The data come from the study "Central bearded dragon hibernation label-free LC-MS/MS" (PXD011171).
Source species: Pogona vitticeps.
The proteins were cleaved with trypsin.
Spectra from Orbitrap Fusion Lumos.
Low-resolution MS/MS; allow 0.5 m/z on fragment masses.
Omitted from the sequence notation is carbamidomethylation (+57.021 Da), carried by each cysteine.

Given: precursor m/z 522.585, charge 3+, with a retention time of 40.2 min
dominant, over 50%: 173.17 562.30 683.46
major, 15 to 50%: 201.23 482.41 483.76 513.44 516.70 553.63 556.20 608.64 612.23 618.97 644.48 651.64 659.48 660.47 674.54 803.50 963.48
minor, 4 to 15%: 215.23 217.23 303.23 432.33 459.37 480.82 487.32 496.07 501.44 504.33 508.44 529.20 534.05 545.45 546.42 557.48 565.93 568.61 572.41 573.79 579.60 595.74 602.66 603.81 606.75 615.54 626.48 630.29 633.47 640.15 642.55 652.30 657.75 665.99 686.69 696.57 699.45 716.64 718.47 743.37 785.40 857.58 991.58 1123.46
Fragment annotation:
y2 +QR 303.23
y3 +E 432.33
y5 +VK 659.48
y7 +GS 803.50
y8 +C 963.48
y8++ 482.41
y9 +C 1123.46
y9++ 562.30
y10++ +L 618.97
y11++ +E 683.46
b2 +SI 201.23
b12++ 696.57
y7-H2O 785.40
y11-H2O++ 674.54
a2 173.17
precursor-H2O+++ 516.70
y5 isotope 660.47
Best match: SIELCCGSVKEQR
Posterior probability: 0.99
Modified residues: only the fixed ones | Elemental formula: C62H108N20O23S2 | Share of listed intensity explained: 46% | Cleavages seen: 9 of 12 | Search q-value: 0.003 | Protein: Sodium/potassium-transporting ATPase subunit alpha (ATP1A1, A0ABM5FQV5) | Residues: 458-470 | Measured neutral mass: 1564.733 Da